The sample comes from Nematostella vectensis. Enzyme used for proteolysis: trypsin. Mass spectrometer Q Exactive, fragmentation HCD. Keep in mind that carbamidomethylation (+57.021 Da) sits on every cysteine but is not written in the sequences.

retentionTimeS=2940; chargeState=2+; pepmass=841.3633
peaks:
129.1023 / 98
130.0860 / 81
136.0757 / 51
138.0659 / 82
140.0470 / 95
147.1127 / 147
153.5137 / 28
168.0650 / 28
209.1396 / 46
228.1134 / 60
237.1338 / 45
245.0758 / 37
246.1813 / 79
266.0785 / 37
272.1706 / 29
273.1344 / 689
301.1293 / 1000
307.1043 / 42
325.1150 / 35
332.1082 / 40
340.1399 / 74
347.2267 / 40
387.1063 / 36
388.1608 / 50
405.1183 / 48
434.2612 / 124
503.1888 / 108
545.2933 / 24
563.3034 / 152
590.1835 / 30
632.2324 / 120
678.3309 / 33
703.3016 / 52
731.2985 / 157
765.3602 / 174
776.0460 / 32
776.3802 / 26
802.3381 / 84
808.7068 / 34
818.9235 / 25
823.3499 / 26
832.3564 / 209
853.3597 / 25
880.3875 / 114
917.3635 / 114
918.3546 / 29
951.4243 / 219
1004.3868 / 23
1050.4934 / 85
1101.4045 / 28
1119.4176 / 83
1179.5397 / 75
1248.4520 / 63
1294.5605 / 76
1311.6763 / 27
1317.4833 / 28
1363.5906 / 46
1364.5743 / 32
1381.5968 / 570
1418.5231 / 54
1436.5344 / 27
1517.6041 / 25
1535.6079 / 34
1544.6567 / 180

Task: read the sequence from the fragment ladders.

The precursor's neutral mass is 1680.712 Da, given m/z 841.3633 and charge 2+.

y ladder, read from the C-terminal end, beginning with water plus a proton (19.018):
y1 147.1127: +128.0949 = K
y2 246.1813: +99.0686 = V
y3 347.2267: +101.0454 = T
y4 434.2612: +87.0345 = S
y5 563.3034: +129.0422 = E
y6 678.3309: +115.0275 = D
y7 765.3602: +87.0293 = S
y8 880.3875: +115.0273 = D
y9 951.4243: +71.0368 = A
y10 1050.4934: +99.0691 = V
y11 1179.5397: +129.0463 = E
y12 1294.5605: +115.0208 = D
y13 1381.5968: +87.0363 = S
y14 1544.6567: +163.0599 = Y
Last y ion to MH+: 137.06 = H

b series, reading in from the N-terminus, initial value a proton (1.007):
b2 301.1293: +300.1220 = a gap that fits H + Y, or N + W (order open)
b3 388.1608: +87.0315 = S
b4 503.1888: +115.0280 = D
b5 632.2324: +129.0436 = E
b6 731.2985: +99.0661 = V
b7 802.3381: +71.0396 = A
b8 917.3635: +115.0254 = D
b9 1004.3868: +87.0233 = S
b10 1119.4176: +115.0308 = D
b11 1248.4520: +129.0344 = E
b13 1436.5344: +188.0824 = a gap that fits S + T (order open)
b14 1535.6079: +99.0735 = V
(MH+ - H2O) less the final b ion: 128.10 = K

This spectrum was matched to HYSDEVADSDESTVK, which has a computed mass of 1680.711 Da.

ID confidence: 0.99
Labelled peaks: {"129.1023": "y1-H2O", "130.0860": "y1-NH3", "136.0757": "Y immonium", "147.1127": "y1", "245.0758": "DE internal", "246.1813": "y2", "273.1344": "a2", "301.1293": "b2", "332.1082": "SDE internal", "347.2267": "y3", "388.1608": "b3", "434.2612": "y4", "503.1888": "b4", "545.2933": "y5-H2O", "563.3034": "y5", "632.2324": "b5", "678.3309": "y6", "703.3016": "a6", "731.2985": "b6", "765.3602": "y7", "802.3381": "b7", "832.3564": "precursor-H2O^2", "880.3875": "y8", "917.3635": "b8", "951.4243": "y9", "1004.3868": "b9", "1050.4934": "y10", "1101.4045": "b10-H2O", "1119.4176": "b10", "1179.5397": "y11", "1248.4520": "b11", "1294.5605": "y12", "1317.4833": "b12-H2O", "1363.5906": "y13-H2O", "1364.5743": "y13-NH3", "1381.5968": "y13", "1418.5231": "b13-H2O", "1436.5344": "b13", "1517.6041": "b14-H2O", "1535.6079": "b14", "1544.6567": "y14"}